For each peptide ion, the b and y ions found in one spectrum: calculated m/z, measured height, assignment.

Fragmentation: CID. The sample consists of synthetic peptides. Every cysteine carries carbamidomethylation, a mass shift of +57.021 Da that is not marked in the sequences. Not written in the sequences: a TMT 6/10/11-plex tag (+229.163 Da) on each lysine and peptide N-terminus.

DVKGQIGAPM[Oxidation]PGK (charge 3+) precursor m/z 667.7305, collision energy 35
265.679 : 30 y3²⁺
345.197 : 30 b1
376.276 : 40 y1
387.723 : 110 y5²⁺
401.265 : 20 b3²⁺
429.776 : 20 b4²⁺
433.297 : 30 y2
444.266 : 10 b2
493.805 : 120 b5²⁺
530.350 : 500 y3
550.347 : 240 b6²⁺
578.858 : 170 b7²⁺
600.834 : 150 y10²⁺
614.377 : 999 b8²⁺
677.385 : 20 y4
736.421 : 160 b10²⁺
774.438 : 240 y5
779.463 : 20 y11²⁺
813.458 : 10 b12²⁺
828.997 : 30 y12²⁺
845.475 : 20 y6
902.497 : 60 y7
986.604 : 20 b5
1015.581 : 10 y8
1099.688 : 20 b6
1156.709 : 20 b7
1227.746 : 150 b8

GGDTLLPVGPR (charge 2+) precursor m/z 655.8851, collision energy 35
272.172 : 20 y2
287.192 : 30 b1
329.193 : 30 y3
344.213 : 40 b2
428.262 : 10 y4
459.240 : 919 b3
525.314 : 260 y5
560.288 : 100 b4
638.398 : 140 y6
673.372 : 320 b5
751.482 : 90 y7
786.456 : 659 b6
852.530 : 999 y8
883.509 : 40 b7
967.557 : 20 y9
982.577 : 180 b8
1024.579 : 40 y10
1039.599 : 80 b9
1136.651 : 50 b10

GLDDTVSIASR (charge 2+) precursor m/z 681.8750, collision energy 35
287.192 : 60 b1
333.188 : 30 y3
400.276 : 80 b2
446.272 : 30 y4
515.303 : 729 b3
533.304 : 110 y5
630.330 : 919 b4
632.373 : 60 y6
731.377 : 130 b5
733.420 : 999 y7
830.446 : 250 b6
848.447 : 759 y8
917.478 : 170 b7
963.474 : 140 y9
1030.562 : 100 b8
1076.558 : 50 y10
1101.599 : 150 b9
1188.631 : 140 b10